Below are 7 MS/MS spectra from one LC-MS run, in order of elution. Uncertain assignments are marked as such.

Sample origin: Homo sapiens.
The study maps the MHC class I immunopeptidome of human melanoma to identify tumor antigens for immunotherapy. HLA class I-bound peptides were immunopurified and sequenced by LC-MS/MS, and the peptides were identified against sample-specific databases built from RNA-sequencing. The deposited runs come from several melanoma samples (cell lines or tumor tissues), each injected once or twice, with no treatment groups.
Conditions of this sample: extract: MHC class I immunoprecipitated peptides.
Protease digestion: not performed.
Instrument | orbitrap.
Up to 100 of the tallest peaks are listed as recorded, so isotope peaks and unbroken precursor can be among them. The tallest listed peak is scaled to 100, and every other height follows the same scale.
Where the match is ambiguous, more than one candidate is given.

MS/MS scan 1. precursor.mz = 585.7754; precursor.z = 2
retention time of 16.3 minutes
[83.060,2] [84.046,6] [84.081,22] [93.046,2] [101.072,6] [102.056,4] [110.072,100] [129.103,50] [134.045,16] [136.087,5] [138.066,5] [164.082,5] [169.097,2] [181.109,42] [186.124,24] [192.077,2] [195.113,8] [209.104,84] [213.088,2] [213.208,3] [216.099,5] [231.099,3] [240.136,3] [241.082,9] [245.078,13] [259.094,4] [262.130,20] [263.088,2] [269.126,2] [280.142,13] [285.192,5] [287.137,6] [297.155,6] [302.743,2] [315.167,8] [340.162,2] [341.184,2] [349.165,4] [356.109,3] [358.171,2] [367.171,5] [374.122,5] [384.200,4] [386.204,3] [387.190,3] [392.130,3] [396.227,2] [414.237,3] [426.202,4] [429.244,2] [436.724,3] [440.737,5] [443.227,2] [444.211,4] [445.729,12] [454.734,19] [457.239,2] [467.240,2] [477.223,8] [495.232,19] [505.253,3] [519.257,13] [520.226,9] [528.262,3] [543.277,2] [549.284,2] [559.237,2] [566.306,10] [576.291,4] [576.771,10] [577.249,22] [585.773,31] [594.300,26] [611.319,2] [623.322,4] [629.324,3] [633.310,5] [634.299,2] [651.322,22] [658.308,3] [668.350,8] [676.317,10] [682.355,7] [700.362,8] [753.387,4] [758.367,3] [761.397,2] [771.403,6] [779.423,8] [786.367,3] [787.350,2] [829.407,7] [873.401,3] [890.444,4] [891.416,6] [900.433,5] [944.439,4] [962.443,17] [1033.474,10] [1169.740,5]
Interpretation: HAASQVGKEED
Probability correct: 99%
Not ruled out: nothing close
PTMs: none; Calculated monoisotopic mass: 1169.5313 Da; Intensity explained: 78%; Protein: Suprabasin (SBSN, Q6UWP8); Location: 392-402; Taxon: Homo sapiens; Residues whose order the peaks leave open: none
Ions assigned: 84.046 -> imm(E-H2O); 84.081 -> imm(K-NH3); 101.072 -> imm(Q); 102.056 -> imm(E); 110.072 -> imm(H); 134.045 -> y(1); 181.109 -> a(2); 186.124 -> int. GK; 209.104 -> b(2); 216.099 -> int. SQ; 231.099 -> int. EE-CO; 241.082 -> int. EE-H2O; 245.078 -> y(2)-H2O; 259.094 -> int. EE; 262.130 -> b(3)-H2O; 263.088 -> y(2); 269.126 -> int. ASQ-H2O; 280.142 -> b(3); 285.192 -> int. VGK; 287.137 -> int. ASQ; 297.155 -> int. SQV-H2O; 315.167 -> int. SQV; 349.165 -> b(4)-H2O; 358.171 -> int. AASQ; 367.171 -> b(4); 374.122 -> y(3)-H2O; 386.204 -> int. ASQV; 387.190 -> int. KEE; 392.130 -> y(3); 414.237 -> int. VGKE; 444.211 -> int. GKEE; 445.729 -> b(9)-H2O^2; 454.734 -> b(9)^2; 467.240 -> a(5); 477.223 -> b(5)-H2O; 495.232 -> b(5); 519.257 -> b(10)^2; 520.226 -> y(4); 559.237 -> y(5)-H2O; 566.306 -> a(6); 576.291 -> b(6)-H2O; 576.771 -> precursor-H2O^2; 577.249 -> y(5); 585.773 -> precursor^2; 594.300 -> b(6); 633.310 -> b(7)-H2O; 634.299 -> b(7)-NH3; 651.322 -> b(7); 658.308 -> y(6)-H2O; 676.317 -> y(6); 779.423 -> b(8); 786.367 -> y(7)-H2O; 787.350 -> y(7)-NH3; 873.401 -> y(8)-H2O; 890.444 -> b(9)-H2O; 891.416 -> y(8); 944.439 -> y(9)-H2O; 962.443 -> y(9); 1033.474 -> y(10)

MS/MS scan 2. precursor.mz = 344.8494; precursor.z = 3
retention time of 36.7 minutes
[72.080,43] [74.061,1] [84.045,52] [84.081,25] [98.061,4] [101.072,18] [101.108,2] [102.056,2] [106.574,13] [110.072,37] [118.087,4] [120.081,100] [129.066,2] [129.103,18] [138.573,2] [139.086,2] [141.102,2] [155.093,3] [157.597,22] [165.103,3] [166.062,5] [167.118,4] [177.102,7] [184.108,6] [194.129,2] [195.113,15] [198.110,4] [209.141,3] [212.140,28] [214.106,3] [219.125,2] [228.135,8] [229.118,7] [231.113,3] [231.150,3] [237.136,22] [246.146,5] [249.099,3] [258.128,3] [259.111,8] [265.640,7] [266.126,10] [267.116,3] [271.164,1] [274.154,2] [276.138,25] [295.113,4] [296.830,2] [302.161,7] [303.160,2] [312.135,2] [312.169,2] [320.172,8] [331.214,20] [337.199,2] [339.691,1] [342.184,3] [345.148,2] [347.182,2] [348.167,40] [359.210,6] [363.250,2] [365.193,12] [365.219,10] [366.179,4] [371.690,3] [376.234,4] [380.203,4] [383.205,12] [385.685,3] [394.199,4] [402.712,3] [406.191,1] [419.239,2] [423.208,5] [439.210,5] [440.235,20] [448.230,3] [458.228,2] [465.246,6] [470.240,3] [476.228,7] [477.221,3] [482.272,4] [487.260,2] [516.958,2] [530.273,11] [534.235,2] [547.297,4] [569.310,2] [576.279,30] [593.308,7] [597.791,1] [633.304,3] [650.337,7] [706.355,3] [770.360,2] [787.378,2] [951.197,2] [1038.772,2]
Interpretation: KM[Oxidation]FQVHQV
Probability correct: 99%
Not ruled out: nothing close
PTMs: oxidation on M2; Calculated monoisotopic mass: 1031.5222 Da; Intensity explained: 53%; Protein: Ubiquitin-associated domain-containing protein 2 (UBAC2, Q8NBM4); Location: 196-203; Taxon: Homo sapiens; Residues whose order the peaks leave open: K1-M2
Ions assigned: 72.080 -> imm(V); 84.045 -> imm(Q-NH3); 84.081 -> imm(K-NH3); 101.072 -> imm(Q); 101.108 -> a(1); 110.072 -> imm(H); 118.087 -> y(1); 120.081 -> imm(F); 138.573 -> b(2)^2; 212.140 -> b(2)-CH4SO; 228.135 -> y(2)-H2O; 229.118 -> y(2)-NH3; 246.146 -> y(2); 258.128 -> b(2)-H2O; 259.111 -> b(2)-NH3; 276.138 -> b(2); 359.210 -> b(3)-CH4SO; 365.193 -> y(3)-H2O; 366.179 -> y(3)-NH3; 383.205 -> y(3); 385.685 -> b(6)-NH3^2; 394.199 -> b(6)^2; 423.208 -> b(3); 458.228 -> b(7)^2; 465.246 -> y(4)-NH3; 482.272 -> y(4); 534.235 -> b(4)-NH3; 593.308 -> y(5)-NH3; 633.304 -> b(5)-NH3; 650.337 -> b(5); 770.360 -> b(6)-NH3; 787.378 -> b(6)

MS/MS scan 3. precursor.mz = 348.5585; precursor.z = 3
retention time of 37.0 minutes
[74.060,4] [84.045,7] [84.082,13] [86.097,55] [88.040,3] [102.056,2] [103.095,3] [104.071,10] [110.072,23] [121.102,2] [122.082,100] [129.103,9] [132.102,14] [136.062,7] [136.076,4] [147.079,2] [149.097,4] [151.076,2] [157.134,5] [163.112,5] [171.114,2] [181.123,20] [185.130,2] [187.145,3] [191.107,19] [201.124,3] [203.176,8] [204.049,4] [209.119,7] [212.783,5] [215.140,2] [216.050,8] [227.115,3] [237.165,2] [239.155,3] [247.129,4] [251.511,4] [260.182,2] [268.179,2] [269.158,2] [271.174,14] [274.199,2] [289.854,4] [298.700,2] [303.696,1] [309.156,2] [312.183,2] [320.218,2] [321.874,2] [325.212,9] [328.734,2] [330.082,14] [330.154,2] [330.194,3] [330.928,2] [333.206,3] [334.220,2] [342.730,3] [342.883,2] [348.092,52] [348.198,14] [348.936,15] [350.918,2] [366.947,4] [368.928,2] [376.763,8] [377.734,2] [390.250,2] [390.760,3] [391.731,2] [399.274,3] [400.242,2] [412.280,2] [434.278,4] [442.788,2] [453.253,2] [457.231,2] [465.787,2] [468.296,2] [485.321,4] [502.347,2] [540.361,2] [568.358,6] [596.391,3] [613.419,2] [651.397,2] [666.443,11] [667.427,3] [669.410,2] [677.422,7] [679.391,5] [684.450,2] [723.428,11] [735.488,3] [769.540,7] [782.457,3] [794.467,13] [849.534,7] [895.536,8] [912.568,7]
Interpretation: KRVTKALDL
Probability correct: 98%
Not ruled out: nothing close
PTMs: none; Calculated monoisotopic mass: 1042.6499 Da; Intensity explained: 24%; Protein: DNA ligase 3 (LIG3, P49916); Location: 634-642; Taxon: Homo sapiens; Residues whose order the peaks leave open: K1-T4
Ions assigned: 74.060 -> imm(T); 84.082 -> imm(K-NH3); 86.097 -> imm(L/I); 88.040 -> imm(D); 132.102 -> y(1); 247.129 -> y(2); 268.179 -> b(2)-NH3; 271.174 -> y(5)-H2O^2; 298.700 -> b(5)-NH3^2; 334.220 -> b(6)-NH3^2; 342.730 -> b(6)^2; 342.883 -> precursor-NH3^3; 390.760 -> b(7)-NH3^2; 399.274 -> b(7)^2; 468.296 -> b(4)-NH3; 485.321 -> b(4); 596.391 -> b(5)-NH3; 613.419 -> b(5); 666.443 -> b(6)-H2O; 667.427 -> b(6)-NH3; 684.450 -> b(6); 895.536 -> b(8)-NH3; 912.568 -> b(8)

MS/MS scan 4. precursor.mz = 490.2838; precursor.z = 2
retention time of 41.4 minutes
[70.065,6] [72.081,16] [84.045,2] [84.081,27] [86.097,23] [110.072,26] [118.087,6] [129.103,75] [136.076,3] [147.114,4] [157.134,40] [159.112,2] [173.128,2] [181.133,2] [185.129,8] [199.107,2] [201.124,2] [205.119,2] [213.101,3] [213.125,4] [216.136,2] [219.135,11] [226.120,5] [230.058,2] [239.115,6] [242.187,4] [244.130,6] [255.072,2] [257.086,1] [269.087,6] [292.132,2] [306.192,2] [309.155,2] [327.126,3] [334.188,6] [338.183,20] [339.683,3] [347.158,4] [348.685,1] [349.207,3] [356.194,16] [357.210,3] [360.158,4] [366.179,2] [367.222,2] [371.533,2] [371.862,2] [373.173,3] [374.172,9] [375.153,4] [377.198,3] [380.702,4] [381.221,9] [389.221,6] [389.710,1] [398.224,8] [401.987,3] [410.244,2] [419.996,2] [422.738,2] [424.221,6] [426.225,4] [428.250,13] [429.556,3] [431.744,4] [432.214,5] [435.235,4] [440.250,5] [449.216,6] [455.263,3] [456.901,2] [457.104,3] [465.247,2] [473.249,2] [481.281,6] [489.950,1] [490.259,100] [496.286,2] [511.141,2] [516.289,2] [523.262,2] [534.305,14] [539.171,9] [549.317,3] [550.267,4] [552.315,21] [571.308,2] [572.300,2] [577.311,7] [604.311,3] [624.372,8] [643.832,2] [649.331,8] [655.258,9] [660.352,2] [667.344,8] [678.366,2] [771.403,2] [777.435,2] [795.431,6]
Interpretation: ALKDPVHTV
Probability correct: 99%
Not ruled out: nothing close
PTMs: none; Calculated monoisotopic mass: 978.5498 Da; Intensity explained: 49%; Protein: Importin-11 (IPO11, Q9UI26); Location: 923-931; Taxon: Homo sapiens; Residues whose order the peaks leave open: A1-L2
Ions assigned: 70.065 -> imm(P); 72.081 -> imm(V); 84.081 -> imm(K-NH3); 86.097 -> imm(L/I); 110.072 -> imm(H); 118.087 -> y(1); 157.134 -> a(2); 185.129 -> b(2); 201.124 -> y(2)-H2O; 216.136 -> int. KD-CO; 219.135 -> y(2); 239.115 -> int. HT; 242.187 -> int. LK; 244.130 -> int. KD; 334.188 -> int. PVH; 338.183 -> y(3)-H2O; 356.194 -> y(3); 381.221 -> b(7)^2; 389.221 -> y(7)-H2O^2; 389.710 -> y(7)-NH3^2; 398.224 -> y(7)^2; 410.244 -> b(4)-H2O; 422.738 -> b(8)-H2O^2; 428.250 -> b(4); 431.744 -> b(8)^2; 435.235 -> int. PVHT; 440.250 -> int. KDPV; 449.216 -> int. DPVH; 455.263 -> y(4); 481.281 -> precursor-H2O^2; 534.305 -> y(5)-H2O; 552.315 -> y(5); 624.372 -> b(6); 649.331 -> y(6)-H2O; 667.344 -> y(6); 777.435 -> y(7)-H2O

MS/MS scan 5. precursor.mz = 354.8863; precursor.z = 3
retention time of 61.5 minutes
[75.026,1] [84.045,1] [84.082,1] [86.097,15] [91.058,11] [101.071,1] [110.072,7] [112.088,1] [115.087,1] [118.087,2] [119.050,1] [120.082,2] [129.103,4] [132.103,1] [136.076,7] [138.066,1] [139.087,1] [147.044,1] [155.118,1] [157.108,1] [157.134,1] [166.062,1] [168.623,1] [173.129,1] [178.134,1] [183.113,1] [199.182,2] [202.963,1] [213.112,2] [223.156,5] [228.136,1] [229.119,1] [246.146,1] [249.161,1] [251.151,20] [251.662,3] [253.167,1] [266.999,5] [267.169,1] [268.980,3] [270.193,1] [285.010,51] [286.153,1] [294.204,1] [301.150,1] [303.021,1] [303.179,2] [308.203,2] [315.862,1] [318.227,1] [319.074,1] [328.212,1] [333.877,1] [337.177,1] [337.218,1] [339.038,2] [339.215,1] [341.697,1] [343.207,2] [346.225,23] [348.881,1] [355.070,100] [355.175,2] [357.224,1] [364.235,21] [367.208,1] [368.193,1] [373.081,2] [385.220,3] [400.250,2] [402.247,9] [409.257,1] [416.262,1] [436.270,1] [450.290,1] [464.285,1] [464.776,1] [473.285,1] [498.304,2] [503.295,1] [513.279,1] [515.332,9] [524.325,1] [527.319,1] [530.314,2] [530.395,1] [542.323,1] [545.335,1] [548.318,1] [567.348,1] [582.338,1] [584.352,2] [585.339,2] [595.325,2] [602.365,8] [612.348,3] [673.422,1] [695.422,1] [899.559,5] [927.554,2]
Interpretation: HLLPSLRQV
Probability correct: 75%
Not ruled out: HLIPSLRQV 20%
Leucine and isoleucine cannot be told apart here.
Ions assigned (first sequence): 84.045 -> imm(Q-NH3); 86.097 -> imm(L/I); 101.071 -> imm(Q); 110.072 -> imm(H); 112.088 -> imm(R-NH3); 118.087 -> y(1); 223.156 -> a(2); 228.136 -> y(2)-H2O; 229.119 -> y(2)-NH3; 246.146 -> y(2); 251.151 -> b(2); 270.193 -> int. LR; 339.215 -> int. SLR-H2O; 341.697 -> y(6)-NH3^2; 346.225 -> b(3)-H2O; 348.881 -> precursor-H2O^3; 357.224 -> int. SLR; 364.235 -> b(3); 385.220 -> y(3)-NH3; 400.250 -> b(7)-H2O^2; 402.247 -> y(3); 409.257 -> b(7)^2; 464.285 -> b(8)-H2O^2; 464.776 -> b(8)-NH3^2; 473.285 -> b(8)^2; 498.304 -> y(4)-NH3; 515.332 -> y(4); 530.314 -> b(5)-H2O; 548.318 -> b(5); 582.338 -> int. PSLRQ; 584.352 -> y(5)-H2O; 585.339 -> y(5)-NH3; 602.365 -> y(5); 927.554 -> b(8)-H2O

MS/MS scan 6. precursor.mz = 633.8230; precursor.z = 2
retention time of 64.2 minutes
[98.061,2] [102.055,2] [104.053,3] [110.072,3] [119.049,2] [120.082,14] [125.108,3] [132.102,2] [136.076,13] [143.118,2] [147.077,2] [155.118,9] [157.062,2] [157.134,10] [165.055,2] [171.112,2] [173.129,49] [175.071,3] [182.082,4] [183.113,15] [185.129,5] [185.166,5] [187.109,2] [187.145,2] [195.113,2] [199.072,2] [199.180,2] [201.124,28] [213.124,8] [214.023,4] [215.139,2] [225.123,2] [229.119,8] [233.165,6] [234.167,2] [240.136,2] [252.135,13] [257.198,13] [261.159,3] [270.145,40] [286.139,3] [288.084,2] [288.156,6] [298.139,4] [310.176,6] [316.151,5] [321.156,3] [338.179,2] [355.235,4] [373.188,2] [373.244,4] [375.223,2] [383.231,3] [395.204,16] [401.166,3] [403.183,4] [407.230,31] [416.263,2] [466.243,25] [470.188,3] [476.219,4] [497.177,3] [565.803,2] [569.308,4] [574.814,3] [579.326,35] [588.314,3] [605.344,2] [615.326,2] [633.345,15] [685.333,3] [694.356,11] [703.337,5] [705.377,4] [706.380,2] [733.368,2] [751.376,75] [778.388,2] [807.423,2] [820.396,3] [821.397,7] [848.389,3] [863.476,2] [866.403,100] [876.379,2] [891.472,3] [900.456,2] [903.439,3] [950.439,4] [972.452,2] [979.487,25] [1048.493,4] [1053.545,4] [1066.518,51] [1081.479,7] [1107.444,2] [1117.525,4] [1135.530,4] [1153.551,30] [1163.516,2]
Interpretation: LSSLDGDLAGRY
Probability correct: 99%
Not ruled out: nothing close
PTMs: none; Calculated monoisotopic mass: 1265.6252 Da; Intensity explained: 68%; Protein: Creatine kinase B-type (CKB, P12277); Location: 162-173; Taxon: Homo sapiens; Residues whose order the peaks leave open: none
Ions assigned: 136.076 -> imm(Y); 147.077 -> int. SS-CO; 157.062 -> int. SS-H2O; 157.134 -> int. LA-CO; 173.129 -> a(2); 175.071 -> int. SS; 182.082 -> y(1); 183.113 -> b(2)-H2O; 185.129 -> int. LA; 201.124 -> b(2); 229.119 -> int. LD; 270.145 -> b(3)-H2O; 286.139 -> int. LDG; 288.084 -> int. DGD; 288.156 -> b(3); 298.139 -> int. SLD-H2O; 316.151 -> int. SLD; 321.156 -> y(2)-NH3; 338.179 -> y(2); 383.231 -> b(4)-H2O; 395.204 -> y(3); 401.166 -> int. LDGD; 403.183 -> int. SSLD; 466.243 -> y(4); 579.326 -> y(5); 694.356 -> y(6); 733.368 -> y(7)-H2O; 751.376 -> y(7); 848.389 -> y(8)-H2O; 866.403 -> y(8); 979.487 -> y(9); 1066.518 -> y(10); 1153.551 -> y(11)

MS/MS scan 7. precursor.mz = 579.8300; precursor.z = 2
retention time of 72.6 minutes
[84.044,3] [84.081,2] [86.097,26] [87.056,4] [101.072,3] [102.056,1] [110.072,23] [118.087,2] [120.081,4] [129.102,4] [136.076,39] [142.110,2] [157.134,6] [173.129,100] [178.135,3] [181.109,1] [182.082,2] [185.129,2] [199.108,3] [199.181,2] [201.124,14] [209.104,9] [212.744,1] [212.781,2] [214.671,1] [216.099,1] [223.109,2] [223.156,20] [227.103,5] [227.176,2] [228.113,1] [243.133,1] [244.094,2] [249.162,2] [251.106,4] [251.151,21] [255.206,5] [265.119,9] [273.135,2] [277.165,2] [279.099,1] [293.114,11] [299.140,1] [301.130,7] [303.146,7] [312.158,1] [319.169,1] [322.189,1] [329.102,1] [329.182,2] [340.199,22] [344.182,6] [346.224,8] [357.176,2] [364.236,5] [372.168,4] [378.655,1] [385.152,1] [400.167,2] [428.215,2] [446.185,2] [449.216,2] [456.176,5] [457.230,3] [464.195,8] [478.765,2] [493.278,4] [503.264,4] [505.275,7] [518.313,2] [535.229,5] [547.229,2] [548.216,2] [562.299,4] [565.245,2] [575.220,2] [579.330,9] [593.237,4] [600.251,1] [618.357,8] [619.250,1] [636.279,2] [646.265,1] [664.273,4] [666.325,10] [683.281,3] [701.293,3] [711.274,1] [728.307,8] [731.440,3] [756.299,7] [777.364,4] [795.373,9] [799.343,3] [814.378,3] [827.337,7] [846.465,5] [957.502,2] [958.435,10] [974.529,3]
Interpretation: ALQDILGSRSV
Probability correct: 90%
Not ruled out: nothing close
PTMs: none; Calculated monoisotopic mass: 1157.6404 Da; Intensity explained: 12%; Protein: Actin-related protein 10 (ACTR10, Q9NZ32); Location: 363-373; Taxon: Homo sapiens; Residues whose order the peaks leave open: A1-L2, G7-S10
Ions assigned: 84.044 -> imm(Q-NH3); 86.097 -> imm(L/I); 101.072 -> imm(Q); 118.087 -> y(1); 157.134 -> a(2); 185.129 -> b(2); 428.215 -> b(4); 478.765 -> y(9)-H2O^2; 505.275 -> y(5); 618.357 -> y(6); 731.440 -> y(7); 846.465 -> y(8); 957.502 -> y(9)-NH3; 974.529 -> y(9)